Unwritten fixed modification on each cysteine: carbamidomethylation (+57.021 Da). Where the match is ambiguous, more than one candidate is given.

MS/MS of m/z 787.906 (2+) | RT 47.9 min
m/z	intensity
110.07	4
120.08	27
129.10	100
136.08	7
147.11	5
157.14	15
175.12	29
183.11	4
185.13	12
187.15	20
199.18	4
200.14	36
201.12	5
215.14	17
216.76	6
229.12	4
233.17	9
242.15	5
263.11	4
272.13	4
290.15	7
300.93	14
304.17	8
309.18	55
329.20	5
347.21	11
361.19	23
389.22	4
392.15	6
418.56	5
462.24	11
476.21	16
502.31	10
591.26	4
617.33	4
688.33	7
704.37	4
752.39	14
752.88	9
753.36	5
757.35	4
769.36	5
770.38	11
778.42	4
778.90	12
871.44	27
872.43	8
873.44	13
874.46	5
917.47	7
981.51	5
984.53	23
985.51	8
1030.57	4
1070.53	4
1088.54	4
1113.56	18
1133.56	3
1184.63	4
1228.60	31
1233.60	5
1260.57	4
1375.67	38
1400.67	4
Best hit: AKFDELTH[Oxidation]DLVDR
Estimated confidence: high
Chemical formula: C68H107N19O24; Calculated mass: 1573.7736 Da; Matched intensity: 51%; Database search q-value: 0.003; Order not shown by the fragments: none
Peak assignments:
- Imm-H, 110.07
- Imm-F, 120.08
- y1, 175.12
- b2-NH3, 183.11
- internal-LT-CO, 187.15
- b2, 200.14
- internal-DL-CO, 201.12
- internal-LT, 215.14
- internal-DL, 229.12
- internal-FD, 263.11
- y2, 290.15
- b3-H2O, 329.20
- b3, 347.21
- y3, 389.22
- internal-FDE, 392.15
- b4, 462.24
- y4, 502.31
- y5, 617.33
- y11^2, 688.33
- b6, 704.37
- y12^2, 752.39
- y6-NH3, 753.36
- y6, 770.38
- prec-H2O^2, 778.90
- y7, 871.44
- y8, 984.53
- y9, 1113.56
- y10, 1228.60
- y11, 1375.67
- b12, 1400.67

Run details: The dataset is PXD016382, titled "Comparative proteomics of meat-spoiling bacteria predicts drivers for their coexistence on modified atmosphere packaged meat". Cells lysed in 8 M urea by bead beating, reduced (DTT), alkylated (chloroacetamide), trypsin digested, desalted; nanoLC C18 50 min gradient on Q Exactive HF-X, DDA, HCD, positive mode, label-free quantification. The sample: material: bacterial cells; medium: meat simulation medium; time: exponential growth phase. The protease here was trypsin. Mass spectrometer Q Exactive HF-X, fragmentation HCD.